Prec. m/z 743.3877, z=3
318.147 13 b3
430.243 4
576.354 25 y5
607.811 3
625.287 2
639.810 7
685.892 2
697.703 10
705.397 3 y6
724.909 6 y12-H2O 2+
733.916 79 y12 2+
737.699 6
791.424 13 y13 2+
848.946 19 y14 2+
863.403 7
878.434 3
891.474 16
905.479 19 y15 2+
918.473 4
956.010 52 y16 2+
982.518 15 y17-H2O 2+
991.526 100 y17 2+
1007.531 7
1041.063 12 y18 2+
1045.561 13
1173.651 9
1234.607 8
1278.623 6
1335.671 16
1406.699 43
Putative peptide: M(ox)VATLDDPFTRFLEPGKFK - 0.99
PTMs: oxidation on M1
Theoretical neutral mass: 2227.1347 Da
Mass error: +2.9 ppm
Intensity explained: 68%
Cleavages seen: 9 of 18

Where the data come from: The biological material was derived from Arabidopsis thaliana. Thylakoids pelleted from leaf homogenate; plastoglobules released by sonication and floated on sucrose, lyophilized; SDS-PAGE, lanes cut into 7 or 9 slices, in-gel trypsin digestion; label-free nano-LC-MS/MS on Q Exactive. Sample details: strain: Col-0; time: 2.5 weeks growth; medium: soil, 16 hour photoperiod. Proteins were cut into peptides with trypsin. Instrument for these spectra: Q Exactive.